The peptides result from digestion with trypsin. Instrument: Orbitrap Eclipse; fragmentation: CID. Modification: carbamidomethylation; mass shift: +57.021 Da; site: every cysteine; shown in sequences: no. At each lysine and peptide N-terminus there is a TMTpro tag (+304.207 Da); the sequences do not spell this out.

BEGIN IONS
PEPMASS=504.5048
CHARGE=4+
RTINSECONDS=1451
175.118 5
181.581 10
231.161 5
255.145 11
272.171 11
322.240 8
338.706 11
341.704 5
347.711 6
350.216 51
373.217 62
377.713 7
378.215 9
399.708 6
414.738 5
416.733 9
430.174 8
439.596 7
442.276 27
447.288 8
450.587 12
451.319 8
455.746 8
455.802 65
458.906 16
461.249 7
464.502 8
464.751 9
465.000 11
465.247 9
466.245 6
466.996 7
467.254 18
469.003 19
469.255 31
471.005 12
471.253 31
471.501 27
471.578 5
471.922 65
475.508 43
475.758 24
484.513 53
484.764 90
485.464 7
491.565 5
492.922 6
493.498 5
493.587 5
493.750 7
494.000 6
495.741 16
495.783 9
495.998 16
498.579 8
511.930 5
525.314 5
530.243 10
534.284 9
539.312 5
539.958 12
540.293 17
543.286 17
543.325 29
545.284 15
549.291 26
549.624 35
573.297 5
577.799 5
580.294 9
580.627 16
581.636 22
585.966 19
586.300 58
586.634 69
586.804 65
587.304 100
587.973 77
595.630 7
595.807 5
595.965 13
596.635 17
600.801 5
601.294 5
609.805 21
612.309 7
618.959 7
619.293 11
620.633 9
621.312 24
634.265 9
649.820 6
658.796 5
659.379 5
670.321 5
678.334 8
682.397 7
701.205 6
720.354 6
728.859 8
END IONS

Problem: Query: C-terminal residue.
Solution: Residue: arginine (R).

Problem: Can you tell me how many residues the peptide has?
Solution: Length: 14 residues.

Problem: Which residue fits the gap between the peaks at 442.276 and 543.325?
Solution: The two peaks differ by 101.049; this matches threonine (T), residue mass 101.048.

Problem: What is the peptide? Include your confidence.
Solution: RTNS(ph)SEQERTGLPR
Confidence: 85%
Close rivals: RTNSS(ph)EQERTGLPR (10%)
The doubt is over which residue is modified.

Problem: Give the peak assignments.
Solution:
y1	175.118
y2	272.171
y4	442.276
y5	543.325
y6^2	350.216
y7^2	414.738
y9^2	543.286
y10^2	586.804
b1^2	231.161
b3^2	338.706
b6^2	530.243
b8^2	658.796
b9^3	491.565
y2-NH3	255.145
y5-H2O	525.314
y6-NH3	682.397
y6-NH3^2	341.704
y9-H2O^2	534.284
y10-H2O^2	577.799
y11-H3PO4^2	621.312
y12-H3PO4^2	678.334
y13-H3PO4^2	728.859
b3-NH3	659.379
b4-H3PO4^2	373.217
b5-H3PO4^2	416.733
b7-H3PO4^2	545.284
b8-H3PO4^2	609.805